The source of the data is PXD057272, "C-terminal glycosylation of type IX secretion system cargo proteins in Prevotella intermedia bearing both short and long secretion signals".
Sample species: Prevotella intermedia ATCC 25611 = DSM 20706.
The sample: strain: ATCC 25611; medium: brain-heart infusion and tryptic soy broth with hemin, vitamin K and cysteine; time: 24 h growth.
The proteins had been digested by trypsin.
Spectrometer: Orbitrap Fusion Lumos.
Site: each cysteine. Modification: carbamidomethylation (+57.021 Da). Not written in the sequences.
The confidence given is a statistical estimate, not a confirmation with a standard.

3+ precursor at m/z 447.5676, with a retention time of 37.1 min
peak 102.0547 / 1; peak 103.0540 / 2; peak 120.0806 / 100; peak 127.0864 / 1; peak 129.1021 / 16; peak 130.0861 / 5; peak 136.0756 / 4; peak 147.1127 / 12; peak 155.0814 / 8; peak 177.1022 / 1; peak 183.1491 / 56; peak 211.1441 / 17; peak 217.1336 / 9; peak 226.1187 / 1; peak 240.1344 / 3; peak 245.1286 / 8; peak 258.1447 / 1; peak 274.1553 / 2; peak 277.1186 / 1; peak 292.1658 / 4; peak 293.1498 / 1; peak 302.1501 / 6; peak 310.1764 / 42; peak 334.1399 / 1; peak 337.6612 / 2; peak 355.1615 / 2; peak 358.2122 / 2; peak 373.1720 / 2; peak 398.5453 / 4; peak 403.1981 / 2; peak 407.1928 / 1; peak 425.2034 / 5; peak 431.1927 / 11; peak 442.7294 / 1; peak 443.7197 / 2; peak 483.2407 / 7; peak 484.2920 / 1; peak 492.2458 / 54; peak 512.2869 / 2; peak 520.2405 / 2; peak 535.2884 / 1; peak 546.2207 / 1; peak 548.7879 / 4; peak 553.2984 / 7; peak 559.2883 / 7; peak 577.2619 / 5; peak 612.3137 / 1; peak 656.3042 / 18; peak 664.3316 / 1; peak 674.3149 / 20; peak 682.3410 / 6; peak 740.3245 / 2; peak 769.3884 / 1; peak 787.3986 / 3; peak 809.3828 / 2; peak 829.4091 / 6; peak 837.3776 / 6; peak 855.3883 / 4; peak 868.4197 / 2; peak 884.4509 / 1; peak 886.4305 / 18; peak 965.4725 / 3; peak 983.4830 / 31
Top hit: FPLPGFEKDYK - 0.99
Error: -0.2 ppm
Bonds covered: 10 of 10
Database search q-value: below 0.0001
Residues the ladder does not order: none
Identified fragments: 102.05: E immonium | 120.08: F immonium | 127.09: PG-CO internal | 129.10: y1-H2O | 130.09: y1-NH3 | 136.08: Y immonium | 147.11: y1 | 155.08: PG internal | 183.15: PL-CO internal | 211.14: PL internal | 217.13: a2 | 240.13: EK-H2O internal | 245.13: b2 | 258.14: EK internal | 277.12: FE internal | 292.17: y2-H2O | 293.15: y2-NH3 | 302.15: PGF internal | 310.18: y2 | 334.14: GFE internal | 355.16: EKD-H2O internal | 358.21: b3 | 373.17: EKD internal | 398.55: y10^3+ | 407.19: y3-H2O | 425.20: y3 | 431.19: PGFE internal | 443.72: y7^2+ | 483.24: y8-H2O^2+ | 484.29: a5 | 492.25: y8^2+ | 512.29: b5 | 520.24: FEKD internal | 535.29: y4-H2O | 548.79: y9^2+ | 553.30: y4 | 559.29: PGFEK internal | 664.33: y5-H2O | 674.31: PGFEKD internal | 682.34: y5 | 829.41: y6 | 868.42: y7-H2O | 886.43: y7 | 965.47: y8-H2O | 983.48: y8